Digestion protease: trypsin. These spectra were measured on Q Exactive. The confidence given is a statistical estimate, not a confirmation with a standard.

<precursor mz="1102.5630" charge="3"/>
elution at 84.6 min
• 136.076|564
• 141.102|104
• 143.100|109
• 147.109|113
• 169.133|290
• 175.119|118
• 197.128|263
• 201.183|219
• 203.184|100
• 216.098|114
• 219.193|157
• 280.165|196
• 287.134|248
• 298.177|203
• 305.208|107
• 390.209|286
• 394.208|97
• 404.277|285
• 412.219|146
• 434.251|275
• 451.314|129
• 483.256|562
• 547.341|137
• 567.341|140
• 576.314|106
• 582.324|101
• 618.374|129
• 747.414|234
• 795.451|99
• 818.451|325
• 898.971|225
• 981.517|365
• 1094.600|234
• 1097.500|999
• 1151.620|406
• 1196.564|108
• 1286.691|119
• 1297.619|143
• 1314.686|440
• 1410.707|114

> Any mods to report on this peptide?
Yes, the peptide carries an iTRAQ 8-plex tag on the N-terminus.

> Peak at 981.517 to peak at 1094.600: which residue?
The separation is 113.083, consistent with leucine or isoleucine (L/I) at residue mass 113.084.

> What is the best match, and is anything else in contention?
(itraq8)-EIAEAYLGYPVTNAVITVPAYFNDSQR
Confidence: 0.99

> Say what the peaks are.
[(136.08, "immonium Y"), (169.13, "PV-28 internal"), (175.12, "y1"), (197.13, "PV internal"), (216.10, "TN internal"), (280.17, "PVT-18 internal"), (287.13, "TNA internal"), (298.18, "PVT internal"), (390.21, "y3"), (412.22, "PVTN internal"), (434.25, "b1"), (483.26, "PVTNA internal"), (547.34, "b2"), (582.32, "PVTNAV internal"), (618.37, "b3"), (747.41, "b4"), (818.45, "b5"), (981.52, "b6"), (1094.60, "b7"), (1097.50, "y9"), (1151.62, "b8"), (1196.56, "y10"), (1286.69, "a9"), (1297.62, "y11"), (1314.69, "b9"), (1410.71, "y12")]